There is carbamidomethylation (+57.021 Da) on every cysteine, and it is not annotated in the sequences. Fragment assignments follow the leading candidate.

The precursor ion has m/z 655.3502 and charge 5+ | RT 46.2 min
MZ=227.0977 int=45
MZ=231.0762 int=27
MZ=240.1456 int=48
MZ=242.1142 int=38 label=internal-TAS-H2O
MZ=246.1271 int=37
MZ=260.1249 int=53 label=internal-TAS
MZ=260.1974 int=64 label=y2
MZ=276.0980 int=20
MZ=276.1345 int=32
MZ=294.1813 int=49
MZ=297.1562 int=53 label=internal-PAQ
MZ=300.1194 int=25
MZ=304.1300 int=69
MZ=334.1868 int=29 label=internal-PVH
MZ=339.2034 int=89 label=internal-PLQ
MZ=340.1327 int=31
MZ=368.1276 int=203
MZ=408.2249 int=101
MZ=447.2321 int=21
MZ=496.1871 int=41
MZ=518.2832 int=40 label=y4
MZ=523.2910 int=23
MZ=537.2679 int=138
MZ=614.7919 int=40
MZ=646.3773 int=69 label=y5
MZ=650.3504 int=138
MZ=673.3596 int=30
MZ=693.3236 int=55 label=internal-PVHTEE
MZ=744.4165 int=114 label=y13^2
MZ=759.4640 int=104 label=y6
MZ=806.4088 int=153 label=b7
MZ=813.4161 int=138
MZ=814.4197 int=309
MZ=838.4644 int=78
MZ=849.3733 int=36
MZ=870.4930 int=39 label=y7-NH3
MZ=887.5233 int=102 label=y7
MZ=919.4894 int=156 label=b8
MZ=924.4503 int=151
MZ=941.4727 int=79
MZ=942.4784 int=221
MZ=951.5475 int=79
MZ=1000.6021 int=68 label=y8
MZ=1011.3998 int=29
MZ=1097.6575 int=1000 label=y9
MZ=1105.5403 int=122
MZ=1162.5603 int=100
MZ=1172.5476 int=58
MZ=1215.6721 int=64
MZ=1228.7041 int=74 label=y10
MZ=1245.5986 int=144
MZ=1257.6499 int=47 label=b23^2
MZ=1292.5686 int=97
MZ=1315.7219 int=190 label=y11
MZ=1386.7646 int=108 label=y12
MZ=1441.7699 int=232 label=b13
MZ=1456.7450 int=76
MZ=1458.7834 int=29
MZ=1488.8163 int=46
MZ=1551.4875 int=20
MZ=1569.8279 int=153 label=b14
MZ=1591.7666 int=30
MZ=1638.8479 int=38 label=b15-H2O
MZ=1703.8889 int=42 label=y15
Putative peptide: IPVHTEEIKPEPAQSETASMPLQLKEEIK
Assignment confidence: 99%
Next best: nothing close
Monoisotopic mass: 3271.7010 Da
Cleavages seen: 15 of 28
Source protein: Uncharacterized protein (FUT82_10830, A0A0B7GVH1)
Probable second peptide in the scan: M(ox)GYQYIENFK (2+), giving y2 294.1813, b3 368.1276, y3 408.2249, b4 496.1871, y4 537.2679, y5 650.3504, y6 813.4161, y7 941.4727

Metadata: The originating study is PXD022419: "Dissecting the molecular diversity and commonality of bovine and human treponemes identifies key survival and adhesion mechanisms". The sample: organism: Treponema phagedenis; material: cell pellet. Proteolytic enzyme: trypsin. What were the spectra measured on? Q Exactive.